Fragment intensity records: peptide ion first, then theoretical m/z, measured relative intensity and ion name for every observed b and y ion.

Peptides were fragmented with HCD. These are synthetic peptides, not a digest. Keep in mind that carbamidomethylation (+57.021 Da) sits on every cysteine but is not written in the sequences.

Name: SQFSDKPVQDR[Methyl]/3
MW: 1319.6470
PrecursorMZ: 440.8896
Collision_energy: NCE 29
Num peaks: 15
189.135 12 y1
216.098 31 b2
304.162 3 y2
314.674 8 y5++
363.166 2 b3
378.722 13 y6++
432.220 10 y3
436.235 6 y7++
479.751 23 y8++
531.289 8 y4
553.285 56 y9++
628.341 100 y5
756.436 5 y6
871.463 5 y7
958.495 2 y8

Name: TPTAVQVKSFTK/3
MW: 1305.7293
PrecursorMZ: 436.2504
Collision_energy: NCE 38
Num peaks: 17
147.113 68 y1
199.108 56 b2
248.160 56 y2
371.193 12 b4
395.229 29 y3
419.245 11 y7++
468.779 22 y8++
470.261 10 b5
482.261 100 y4
504.298 18 y9++
554.822 15 y10++
610.356 74 y5
709.424 66 y6
837.483 58 y7
936.551 32 y8
1007.588 9 y9
1108.636 7 y10

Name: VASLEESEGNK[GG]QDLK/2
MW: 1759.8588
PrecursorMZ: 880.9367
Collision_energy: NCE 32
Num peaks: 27
147.113 16 y1
171.113 38 b2
258.145 58 b3
260.197 26 y2
371.229 4 b4
375.224 18 y3
500.271 9 b5
503.282 20 y4
566.783 5 y9++
629.314 6 b6
629.799 3 b11++
631.305 3 y10++
695.826 4 y11++
716.346 2 b7
745.420 20 y5
752.368 6 y12++
795.884 8 y13++
831.402 6 y14++
859.463 14 y6
916.485 81 y7
1016.453 3 b10
1045.527 36 y8
1132.559 100 y9
1261.602 73 y10
1390.645 56 y11
1503.729 8 y12
1590.761 11 y13

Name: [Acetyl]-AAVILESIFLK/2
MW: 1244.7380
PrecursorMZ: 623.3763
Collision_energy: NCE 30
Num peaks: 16
147.113 8 y1
185.092 35 b2
260.197 8 y2
284.160 100 b3
397.245 40 b4
407.265 20 y3
481.800 2 y8++
510.329 10 b5
520.349 8 y4
607.381 18 y5
639.371 3 b6
726.403 1 b7
736.424 39 y6
849.508 75 y7
962.592 77 y8
1061.661 5 y9

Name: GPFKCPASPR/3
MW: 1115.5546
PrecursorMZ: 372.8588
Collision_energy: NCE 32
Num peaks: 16
136.589 3 y2++
155.081 26 b2
175.119 43 y1
264.150 15 y5++
272.172 38 y2
295.641 3 b5++
302.150 8 b3
344.166 8 y6++
359.204 86 y3
408.213 8 y7++
430.241 55 y4
481.747 4 y8++
527.294 100 y5
590.276 21 b5
687.324 46 y6
815.419 2 y7

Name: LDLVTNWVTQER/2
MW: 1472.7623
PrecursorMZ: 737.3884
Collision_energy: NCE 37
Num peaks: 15
175.119 26 y1
229.118 63 b2
304.162 7 y2
342.202 39 b3
432.220 10 y3
441.271 2 b4
533.268 40 y4
542.318 1 b5
632.336 44 y5
818.416 39 y6
932.458 37 y7
1033.506 100 y8
1132.575 24 y9
1245.659 6 y10
1360.686 5 y11